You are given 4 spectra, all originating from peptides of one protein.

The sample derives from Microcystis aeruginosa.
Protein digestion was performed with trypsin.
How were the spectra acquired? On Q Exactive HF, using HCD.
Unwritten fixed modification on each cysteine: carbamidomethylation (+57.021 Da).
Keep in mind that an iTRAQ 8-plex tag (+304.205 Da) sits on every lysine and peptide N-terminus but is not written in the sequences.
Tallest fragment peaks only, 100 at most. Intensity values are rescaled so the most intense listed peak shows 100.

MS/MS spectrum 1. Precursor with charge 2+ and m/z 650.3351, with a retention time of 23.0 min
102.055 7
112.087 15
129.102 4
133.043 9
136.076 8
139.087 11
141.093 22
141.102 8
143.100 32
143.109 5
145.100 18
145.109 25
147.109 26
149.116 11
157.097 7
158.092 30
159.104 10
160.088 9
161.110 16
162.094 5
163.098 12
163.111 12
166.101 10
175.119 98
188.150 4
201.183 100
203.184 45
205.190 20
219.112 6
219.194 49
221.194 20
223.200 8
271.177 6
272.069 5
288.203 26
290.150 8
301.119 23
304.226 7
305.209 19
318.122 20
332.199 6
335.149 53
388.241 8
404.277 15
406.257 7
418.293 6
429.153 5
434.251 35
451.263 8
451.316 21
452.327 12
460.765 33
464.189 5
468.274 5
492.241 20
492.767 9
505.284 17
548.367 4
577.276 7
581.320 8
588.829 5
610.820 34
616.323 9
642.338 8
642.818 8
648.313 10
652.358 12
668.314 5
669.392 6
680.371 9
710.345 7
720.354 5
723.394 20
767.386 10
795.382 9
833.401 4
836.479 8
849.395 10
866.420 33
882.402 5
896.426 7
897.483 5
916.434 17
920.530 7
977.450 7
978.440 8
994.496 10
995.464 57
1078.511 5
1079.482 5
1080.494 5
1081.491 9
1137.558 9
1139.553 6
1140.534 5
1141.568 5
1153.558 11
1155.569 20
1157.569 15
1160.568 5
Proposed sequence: EAFALECR
Chance of being right: 99%
Alternatives: none
Annotated peaks: immonium E (102.055) | immonium R-17 (112.087) | immonium C(cam) (133.043) | y1-17 (158.092) | y1 (175.119) | internal AFA (290.150) | intact tag (305.209) | y2-17 (318.122) | internal FAL (332.199) | y2 (335.149) | a1 (406.257) | b1 (434.251) | y3 (464.189) | b2 (505.284) | y4 (577.276) | y5 (648.313) | b3 (652.358) | b4 (723.394) | y6 (795.382) | b5 (836.479) | y7-17 (849.395) | y7 (866.420)

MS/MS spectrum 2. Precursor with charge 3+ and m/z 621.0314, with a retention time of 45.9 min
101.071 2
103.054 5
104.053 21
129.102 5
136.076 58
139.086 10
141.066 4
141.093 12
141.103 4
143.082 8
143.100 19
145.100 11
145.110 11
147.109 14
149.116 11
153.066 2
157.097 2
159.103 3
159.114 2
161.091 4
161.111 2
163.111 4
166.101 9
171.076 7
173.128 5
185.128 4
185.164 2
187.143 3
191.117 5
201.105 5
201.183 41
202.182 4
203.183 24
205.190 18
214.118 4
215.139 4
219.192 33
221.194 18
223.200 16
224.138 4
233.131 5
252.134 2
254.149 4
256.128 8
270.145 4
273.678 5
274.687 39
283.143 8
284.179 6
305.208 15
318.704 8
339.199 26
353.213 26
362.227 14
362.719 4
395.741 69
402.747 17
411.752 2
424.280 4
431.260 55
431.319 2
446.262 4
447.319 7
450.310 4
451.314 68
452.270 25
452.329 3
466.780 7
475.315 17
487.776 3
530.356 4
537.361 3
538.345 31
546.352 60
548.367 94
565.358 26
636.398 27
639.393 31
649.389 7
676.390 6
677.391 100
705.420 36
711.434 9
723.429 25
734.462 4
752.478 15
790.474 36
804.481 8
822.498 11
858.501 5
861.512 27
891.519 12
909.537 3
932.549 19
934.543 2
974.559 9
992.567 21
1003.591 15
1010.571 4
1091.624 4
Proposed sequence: GIAMIAAAFYPK
Chance of being right: 99%
Alternatives: none
Annotated peaks: immonium M (104.053) | immonium Y (136.076) | internal AAA (214.118) | y2(2+) (274.687) | intact tag (305.208) | b1 (362.227) | a2 (447.319) | y1 (451.314) | b2 (475.315) | y2-18 (530.356) | b3 (546.352) | y2 (548.367) | b4 (677.391) | y3 (711.434) | b5 (790.474) | y4 (858.501) | b6 (861.512) | b7 (932.549) | b8 (1003.591)

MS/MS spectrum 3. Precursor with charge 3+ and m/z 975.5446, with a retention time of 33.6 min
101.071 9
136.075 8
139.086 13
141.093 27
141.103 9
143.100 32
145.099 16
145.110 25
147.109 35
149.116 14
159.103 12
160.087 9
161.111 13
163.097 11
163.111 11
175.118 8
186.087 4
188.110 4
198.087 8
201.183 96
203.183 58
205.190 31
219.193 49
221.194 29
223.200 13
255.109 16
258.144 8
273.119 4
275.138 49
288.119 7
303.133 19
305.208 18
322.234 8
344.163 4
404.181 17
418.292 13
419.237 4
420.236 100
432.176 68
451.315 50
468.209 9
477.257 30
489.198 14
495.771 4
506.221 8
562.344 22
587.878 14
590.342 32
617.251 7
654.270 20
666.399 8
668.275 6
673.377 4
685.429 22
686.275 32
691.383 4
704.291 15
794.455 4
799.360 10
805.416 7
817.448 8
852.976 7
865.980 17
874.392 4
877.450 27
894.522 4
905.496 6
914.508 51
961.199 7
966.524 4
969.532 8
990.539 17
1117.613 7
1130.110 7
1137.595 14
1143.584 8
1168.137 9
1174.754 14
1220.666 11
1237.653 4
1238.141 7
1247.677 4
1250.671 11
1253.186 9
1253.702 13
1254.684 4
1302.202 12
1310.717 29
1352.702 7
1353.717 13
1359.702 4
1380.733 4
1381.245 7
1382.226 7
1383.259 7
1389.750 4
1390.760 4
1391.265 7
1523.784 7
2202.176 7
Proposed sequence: DGITGELFIVQARPETVQSQK
Chance of being right: 99%
Alternatives: none
Annotated peaks: immonium Q (101.071) | internal TGE (288.119) | intact tag (305.208) | b1 (420.236) | y1 (451.315) | b2 (477.257) | a3 (562.344) | b3 (590.342) | y3 (666.399) | b4-18 (673.377) | b4 (691.383) | y4 (794.455) | b13(2+) (852.976) | b6 (877.450) | y13(2+) (894.522) | p-18(3+) (969.532) | b7 (990.539) | y17(2+) (1117.613) | b18(2+) (1130.110) | b8 (1137.595) | y18(2+) (1168.137) | y8 (1220.666) | b20(2+) (1237.653) | b9 (1250.671) | y20(2+) (1253.186)

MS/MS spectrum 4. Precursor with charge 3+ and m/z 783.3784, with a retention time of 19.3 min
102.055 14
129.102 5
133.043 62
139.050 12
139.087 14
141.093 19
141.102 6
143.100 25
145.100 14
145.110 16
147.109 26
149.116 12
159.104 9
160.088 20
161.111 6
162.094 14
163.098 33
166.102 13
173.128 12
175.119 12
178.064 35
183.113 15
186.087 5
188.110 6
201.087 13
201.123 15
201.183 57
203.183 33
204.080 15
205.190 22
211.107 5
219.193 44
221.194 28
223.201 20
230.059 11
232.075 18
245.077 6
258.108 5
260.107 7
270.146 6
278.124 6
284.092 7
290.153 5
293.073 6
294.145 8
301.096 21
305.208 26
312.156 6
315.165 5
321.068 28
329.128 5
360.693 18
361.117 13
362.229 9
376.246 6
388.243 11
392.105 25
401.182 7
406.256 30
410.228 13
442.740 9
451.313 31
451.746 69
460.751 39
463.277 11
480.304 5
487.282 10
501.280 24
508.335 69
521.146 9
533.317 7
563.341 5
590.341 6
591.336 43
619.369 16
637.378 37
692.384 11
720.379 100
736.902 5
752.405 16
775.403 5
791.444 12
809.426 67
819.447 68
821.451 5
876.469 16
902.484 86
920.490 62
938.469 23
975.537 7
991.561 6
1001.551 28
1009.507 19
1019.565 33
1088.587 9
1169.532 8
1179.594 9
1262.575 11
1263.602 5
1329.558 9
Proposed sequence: TGQEVTVCCAEGDEGK
Chance of being right: 99%
Alternatives: none
Annotated peaks: immonium E (102.055) | immonium C(cam) (133.043) | internal AEG (258.108) | intact tag (305.208) | internal CAE (361.117) | internal CCA (392.105) | b1 (406.256) | y1 (451.313) | b2 (463.277) | y2 (508.335) | internal CCAE (521.146) | a3 (563.341) | b3 (591.336) | y3-18 (619.369) | y3 (637.378) | a4 (692.384) | b4 (720.379) | y4 (752.405) | y5 (809.426) | b5 (819.447) | b6-18 (902.484) | b6 (920.490) | y6 (938.469) | a7 (991.561) | b7-18 (1001.551) | y7 (1009.507) | b7 (1019.565) | y8 (1169.532) | b8 (1179.594) | y9 (1329.558)

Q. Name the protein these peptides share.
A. Phosphoenolpyruvate synthase (MAE_02620, B0JM67).

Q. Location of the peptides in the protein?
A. DGITGELFIVQARPETVQSQK (340-360), TGQEVTVCCAEGDEGK (464-479), GIAMIAAAFYPK (581-592), EAFALECR (639-646).

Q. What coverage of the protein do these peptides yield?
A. 57 of the 813 residues, or 7%.